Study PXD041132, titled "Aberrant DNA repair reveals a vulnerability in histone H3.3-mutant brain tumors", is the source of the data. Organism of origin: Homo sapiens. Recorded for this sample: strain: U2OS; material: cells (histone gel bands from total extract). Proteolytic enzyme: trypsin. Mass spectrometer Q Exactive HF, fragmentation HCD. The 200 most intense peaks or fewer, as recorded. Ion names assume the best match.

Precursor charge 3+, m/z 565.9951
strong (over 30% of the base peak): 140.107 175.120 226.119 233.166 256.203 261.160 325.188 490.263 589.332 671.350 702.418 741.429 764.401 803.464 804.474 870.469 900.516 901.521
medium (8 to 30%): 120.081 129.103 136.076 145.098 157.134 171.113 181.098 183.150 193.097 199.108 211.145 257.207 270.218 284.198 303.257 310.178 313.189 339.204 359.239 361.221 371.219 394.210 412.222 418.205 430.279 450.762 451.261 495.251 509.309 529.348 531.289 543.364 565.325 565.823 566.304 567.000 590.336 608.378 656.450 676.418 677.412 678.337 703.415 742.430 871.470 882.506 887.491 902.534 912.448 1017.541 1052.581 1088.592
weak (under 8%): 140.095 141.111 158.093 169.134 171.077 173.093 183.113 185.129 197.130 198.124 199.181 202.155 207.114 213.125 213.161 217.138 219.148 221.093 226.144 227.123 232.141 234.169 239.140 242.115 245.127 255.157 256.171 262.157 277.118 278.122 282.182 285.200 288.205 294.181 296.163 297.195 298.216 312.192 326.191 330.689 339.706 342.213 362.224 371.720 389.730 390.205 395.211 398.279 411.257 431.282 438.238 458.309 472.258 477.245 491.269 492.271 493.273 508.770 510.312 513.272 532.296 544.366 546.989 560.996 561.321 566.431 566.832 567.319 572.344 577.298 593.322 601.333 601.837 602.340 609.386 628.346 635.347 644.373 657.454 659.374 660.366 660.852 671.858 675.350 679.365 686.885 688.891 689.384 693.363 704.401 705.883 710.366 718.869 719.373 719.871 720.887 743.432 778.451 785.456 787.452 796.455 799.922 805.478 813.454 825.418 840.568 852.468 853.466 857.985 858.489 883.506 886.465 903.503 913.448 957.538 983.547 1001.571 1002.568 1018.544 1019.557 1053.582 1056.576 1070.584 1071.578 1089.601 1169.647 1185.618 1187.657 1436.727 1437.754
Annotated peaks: 900.516 is y8 | 256.203 is a2 | 589.332 is y5 | 702.418 is y6 | 490.263 is y4 | 175.120 is y1 | 325.188 is VPQ internal | 803.464 is y7 | 901.521 is y8 isotope | 804.474 is y7 isotope | 450.762 is y8++ | 284.198 is b2 | 509.309 is b4 | 157.134 is a1 | 361.221 is y3 | 590.336 is y5 isotope | 703.415 is y6 isotope | 882.506 is y8-H2O | 451.261 is y8++ isotope | 608.378 is b5 | 339.204 is b6-H2O++ | 1088.592 is y10 | 257.207 is a2 isotope | 412.222 is PQVS internal | 326.191 is VPQ internal isotope | 1001.571 is y9 | 491.269 is y4 isotope | 294.181 is PTL-H2O internal | 805.478 is y7 2nd isotope | 389.730 is b7-H2O++ | 1169.647 is y11-H2O | 312.192 is PTL internal | 659.374 is b12-H2O++ | 1070.584 is y10-H2O | 796.455 is b7 | 883.506 is y8-H2O isotope | 158.093 is y1-NH3 | 1187.657 is y11 | 1002.568 is y9 isotope | 1089.601 is y10 isotope | 510.312 is b4 isotope | 339.706 is b6-H2O++ isotope | 609.386 is b5 isotope | 362.224 is y3 isotope | 983.547 is y9-H2O | 255.157 is b4++ | 785.456 is y7-H2O | 1071.578 is y10-H2O isotope | 285.200 is b2 isotope | 472.258 is y4-H2O | 778.451 is b7-H2O | 245.127 is y2-NH3
Likeliest peptide: K[+56.0262]VPQVSTPTLVEVSR, probability 0.85
Modified residues: propionylation on K1
Molecular formula: C75H130N20O24
Precursor error: +4.0 ppm
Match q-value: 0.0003
Observed mass: 1694.963 Da